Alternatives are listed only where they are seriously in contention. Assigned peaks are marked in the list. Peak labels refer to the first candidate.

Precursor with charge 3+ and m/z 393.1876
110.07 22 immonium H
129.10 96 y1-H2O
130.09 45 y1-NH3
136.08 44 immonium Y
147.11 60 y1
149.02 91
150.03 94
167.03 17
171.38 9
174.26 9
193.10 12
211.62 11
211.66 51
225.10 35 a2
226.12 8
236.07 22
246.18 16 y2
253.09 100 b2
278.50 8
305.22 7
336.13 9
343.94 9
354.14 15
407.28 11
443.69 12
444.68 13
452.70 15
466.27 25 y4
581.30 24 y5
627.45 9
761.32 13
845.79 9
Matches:
#1 DHTDKDGYVK (firm)
PTMs: none
Precursor error: -0.1 ppm
Bond coverage: 5 of 9
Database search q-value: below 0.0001
Neutral mass: 1176.541 Da

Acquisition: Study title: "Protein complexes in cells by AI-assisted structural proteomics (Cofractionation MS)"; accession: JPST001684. Sample origin: Bacillus subtilis subsp. subtilis str. 168. Recorded for this sample: strain: 168. Proteolysis was carried out with trypsin. Which instrument? Q Exactive.